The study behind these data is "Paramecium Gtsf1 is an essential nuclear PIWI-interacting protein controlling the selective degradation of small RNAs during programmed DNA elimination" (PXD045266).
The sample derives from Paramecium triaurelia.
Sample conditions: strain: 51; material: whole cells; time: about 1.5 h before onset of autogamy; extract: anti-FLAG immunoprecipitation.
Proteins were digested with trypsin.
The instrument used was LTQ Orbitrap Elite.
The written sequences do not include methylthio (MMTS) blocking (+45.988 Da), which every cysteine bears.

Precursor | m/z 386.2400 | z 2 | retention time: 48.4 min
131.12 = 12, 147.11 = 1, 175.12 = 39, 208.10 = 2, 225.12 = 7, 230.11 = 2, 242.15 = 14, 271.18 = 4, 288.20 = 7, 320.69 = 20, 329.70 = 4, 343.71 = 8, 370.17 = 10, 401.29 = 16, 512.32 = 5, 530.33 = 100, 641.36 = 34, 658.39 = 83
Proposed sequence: IAGEILR
Estimated confidence: probable
Runners-up: none in contention
Mods: none; Elemental formula: C34H62N10O10; Theoretical neutral mass: 770.4650 Da; Precursor mass error: +0.5 ppm; Share of listed intensity explained: 89%; Order taken from the database: A2-G3
Matched peaks:
y4 530.33
y6 658.39
y1 175.12
y6-17 641.36
y6-18^2 320.69
y3 401.29
b3 242.15
y2 288.20
y4-18 512.32
y6^2 329.70
y2-17 271.18